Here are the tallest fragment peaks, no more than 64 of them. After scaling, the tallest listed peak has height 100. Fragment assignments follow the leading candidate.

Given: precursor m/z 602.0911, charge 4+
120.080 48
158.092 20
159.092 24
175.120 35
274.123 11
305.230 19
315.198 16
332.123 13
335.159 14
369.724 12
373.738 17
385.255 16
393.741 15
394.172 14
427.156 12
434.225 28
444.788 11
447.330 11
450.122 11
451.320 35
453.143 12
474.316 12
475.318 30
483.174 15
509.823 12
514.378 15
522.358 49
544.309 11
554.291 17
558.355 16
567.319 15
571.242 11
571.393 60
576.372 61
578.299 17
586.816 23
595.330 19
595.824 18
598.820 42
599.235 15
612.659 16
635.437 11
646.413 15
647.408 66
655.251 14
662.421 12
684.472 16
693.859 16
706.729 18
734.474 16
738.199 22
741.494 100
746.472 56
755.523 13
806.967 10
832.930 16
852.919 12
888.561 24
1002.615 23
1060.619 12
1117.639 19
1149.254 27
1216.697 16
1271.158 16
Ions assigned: 175.120 (y1), 514.378 (y4), 571.393 (y5), 684.472 (y6), 741.494 (y7), 888.561 (y8), 444.788 (y8^2), 1002.615 (y9), 1117.639 (y10), 1216.697 (y11), 475.318 (b2), 576.372 (b3), 647.408 (b4), 746.472 (b5), 158.092 (y1-17), 558.355 (b3-18), 447.330 (a2), 120.080 (immonium F)
Peptide: [+304.2071]-GLTAVSNNAGVDNFGLGLLLR
Posterior probability: 99%
PTMs: a TMTpro tag on the N-terminus
Formula: C100[13C]7H178N28[15N]2O32
Theoretical neutral mass: 2404.3399 Da
Precursor mass error: -1.9 ppm
Explained intensity: 44%
Protein's organism: Homo sapiens
Observed mass: 2404.335 Da

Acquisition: In terms of species, the sample is from Homo sapiens. Digestion protease: trypsin. Spectra were recorded on Orbitrap Astral using HCD fragmentation.